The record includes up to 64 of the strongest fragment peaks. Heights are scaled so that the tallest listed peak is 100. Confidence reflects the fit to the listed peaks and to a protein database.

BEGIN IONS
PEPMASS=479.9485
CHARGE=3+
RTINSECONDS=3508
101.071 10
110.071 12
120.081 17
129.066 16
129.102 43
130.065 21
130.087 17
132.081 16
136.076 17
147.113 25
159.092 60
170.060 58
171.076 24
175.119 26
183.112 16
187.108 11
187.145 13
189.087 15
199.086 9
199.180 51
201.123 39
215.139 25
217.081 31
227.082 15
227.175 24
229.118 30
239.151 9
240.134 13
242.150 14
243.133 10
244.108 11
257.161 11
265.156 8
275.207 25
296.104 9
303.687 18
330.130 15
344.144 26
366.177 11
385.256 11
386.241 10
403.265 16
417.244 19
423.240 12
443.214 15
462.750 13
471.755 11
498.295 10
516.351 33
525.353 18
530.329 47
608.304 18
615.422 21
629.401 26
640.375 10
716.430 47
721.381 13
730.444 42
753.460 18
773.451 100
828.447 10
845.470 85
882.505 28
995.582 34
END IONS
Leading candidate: TDIILEIDHLKK [99%]
Mods: none
Mass error: -0.1 ppm
Bonds covered: 8 of 11
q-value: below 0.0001
Protein match: Amino acid ABC transporter ATP-binding protein (IGS65_006615, A0AAX1K0U5)
Position in protein: 2-13
Order not fixed by the main ion series: T1-D2, H9-L10
What each peak is: 110.071 H immonium, 129.102 y1-H2O, 130.087 y1-NH3, 147.113 y1, 189.087 a2, 217.081 b2, 275.207 y2, 498.295 y8 2+, 525.353 y4, 640.375 y5, 753.460 y6, 882.505 y7, 995.582 y8
Looks chimeric with: WGSVLLER (2+, m/z 480.27): 175.119 y1, 244.108 b2, 417.244 y3, 530.329 y4, 629.401 y5, 716.430 y6, 773.451 y7

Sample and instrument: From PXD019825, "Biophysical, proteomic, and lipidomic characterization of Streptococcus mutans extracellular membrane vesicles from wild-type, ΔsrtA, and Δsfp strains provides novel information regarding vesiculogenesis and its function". The specimen is from Streptococcus mutans serotype C. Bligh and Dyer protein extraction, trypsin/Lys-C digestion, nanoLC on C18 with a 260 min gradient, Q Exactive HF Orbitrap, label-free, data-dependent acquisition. Recorded for this sample: material: cytoplasmic membrane; medium: Terleckyj defined medium; genotype: wild type. Protease for the digest: trypsin. Instrument of acquisition: Q Exactive HF.